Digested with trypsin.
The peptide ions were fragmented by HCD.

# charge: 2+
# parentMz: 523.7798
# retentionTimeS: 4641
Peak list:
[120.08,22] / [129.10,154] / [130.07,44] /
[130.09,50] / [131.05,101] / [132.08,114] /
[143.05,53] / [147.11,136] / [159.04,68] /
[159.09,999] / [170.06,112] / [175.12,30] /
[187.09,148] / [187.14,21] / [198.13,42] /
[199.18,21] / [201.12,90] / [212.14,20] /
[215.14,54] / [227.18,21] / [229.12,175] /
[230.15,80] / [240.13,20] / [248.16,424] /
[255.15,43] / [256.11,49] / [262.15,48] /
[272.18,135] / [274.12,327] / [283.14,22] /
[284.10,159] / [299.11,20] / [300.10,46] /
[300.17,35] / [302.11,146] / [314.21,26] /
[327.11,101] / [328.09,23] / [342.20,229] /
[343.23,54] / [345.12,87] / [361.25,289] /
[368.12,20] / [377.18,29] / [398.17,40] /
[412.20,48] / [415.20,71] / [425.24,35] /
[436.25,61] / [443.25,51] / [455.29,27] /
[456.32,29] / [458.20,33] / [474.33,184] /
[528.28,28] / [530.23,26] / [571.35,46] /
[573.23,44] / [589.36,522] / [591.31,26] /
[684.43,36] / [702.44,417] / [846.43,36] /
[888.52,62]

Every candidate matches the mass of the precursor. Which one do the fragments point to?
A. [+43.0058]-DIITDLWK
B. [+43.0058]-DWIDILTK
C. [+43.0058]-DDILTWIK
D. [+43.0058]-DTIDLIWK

Answer: B
The number of matched b and y ions is 3 for A, 11 for B, 3 for C and 3 for D.

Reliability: high
Matched peaks: 147.11 y1 +K; 248.16 y2 +T; 361.25 y3 +L; 474.33 y4 +I; 589.36 y5 +D; 702.44 y6 +I; 888.52 y7 +W; 159.04 b1 +[+43.0058]-D; 345.12 b2 +W; 458.20 b3 +I; 573.23 b4 +D; 129.10 y1-18; 130.09 y1-17; 230.15 y2-18; 343.23 y3-18; 456.32 y4-18; 571.35 y5-18; 684.43 y6-18; 436.25 y7-17^2+; 327.11 b2-18; 131.05 a1; 187.14 internal-LT-28; 199.18 internal-IL-28; 201.12 internal-ID-28; 215.14 internal-LT; 227.18 internal-IL; 229.12 internal-ID; 272.18 internal-WI-28; 300.17 internal-WI; 342.20 internal-IDI; 415.20 internal-WID; 443.25 internal-DILT; 455.29 internal-IDIL; 528.28 internal-WIDI; 159.09 Imm-W